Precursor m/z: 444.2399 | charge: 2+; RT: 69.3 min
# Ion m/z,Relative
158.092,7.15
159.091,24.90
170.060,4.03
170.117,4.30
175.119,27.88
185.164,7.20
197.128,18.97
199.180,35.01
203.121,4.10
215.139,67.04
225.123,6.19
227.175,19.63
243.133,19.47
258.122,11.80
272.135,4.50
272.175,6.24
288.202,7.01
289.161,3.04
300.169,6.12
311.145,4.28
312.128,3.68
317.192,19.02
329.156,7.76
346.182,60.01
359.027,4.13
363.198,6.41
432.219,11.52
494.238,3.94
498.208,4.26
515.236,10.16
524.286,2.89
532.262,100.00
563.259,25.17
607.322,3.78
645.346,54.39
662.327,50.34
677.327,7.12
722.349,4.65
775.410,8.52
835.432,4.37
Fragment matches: y1-NH3 158.092; imm W 159.091; y1 175.119; a2 215.139; b2-H2O 225.123; b2 243.133; y4-NH3^2 258.122; y2-NH3 272.135; int. IW-CO 272.175; y2 289.161; int. IW 300.169; y3-NH3 329.156; y3 346.182; y4-NH3 515.236; b4-H2O 524.286; y4 532.262; y5 645.346
Suggested sequence: EIIWGNR
Match probability: 99%
Other contenders: none in contention
Mods: none; Intensity explained: 62%; Bond coverage: 5 of 6; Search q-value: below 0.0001; Observed mass: 886.465 Da
Probably mixed in: LLVMDAAR (2+, m/z 444.75): b2 227.175; y3 317.192; y4 432.219; y5 563.259; y6 662.327; y7 775.410

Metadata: The study's record names Alteromonas macleodii and Ruegeria pomeroyi DSS-3. Experimental condition: strain: DSS-3; material: cells; medium: acetate. The proteins were cleaved with trypsin. The instrument used was Orbitrap Fusion.